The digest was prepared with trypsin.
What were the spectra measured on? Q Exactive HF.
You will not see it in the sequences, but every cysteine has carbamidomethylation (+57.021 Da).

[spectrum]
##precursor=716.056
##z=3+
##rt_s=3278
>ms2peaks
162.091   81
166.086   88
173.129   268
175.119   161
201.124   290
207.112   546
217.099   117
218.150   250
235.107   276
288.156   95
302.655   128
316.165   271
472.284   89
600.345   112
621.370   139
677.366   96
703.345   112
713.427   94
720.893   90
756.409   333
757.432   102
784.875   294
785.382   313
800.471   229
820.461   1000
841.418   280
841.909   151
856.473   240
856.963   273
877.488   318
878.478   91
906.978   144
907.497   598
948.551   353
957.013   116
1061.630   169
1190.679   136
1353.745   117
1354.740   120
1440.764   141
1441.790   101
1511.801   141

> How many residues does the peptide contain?
Length: 20 residues.

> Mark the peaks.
{"y2 +AK": 218.150, "y8": 820.461, "y9 +K": 948.551, "y10 +I": 1061.630, "y11 +E": 1190.679, "y12 +Y": 1353.745, "y12++": 677.366, "y13 +S": 1440.764, "y13++": 720.893, "y14 +A": 1511.801, "y14++": 756.409, "y16++ +SL": 856.473, "y17++ +T": 906.978, "b2 +FS": 235.107, "y2-NH3": 201.124, "b2-H2O": 217.099, "b3-H2O": 316.165, "a2": 207.112, "internal-SVT": 288.156, "y12 iso1": 1354.740}

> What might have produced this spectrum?
FSVTSLASYEIKPGLTAYAK
Estimated confidence: secure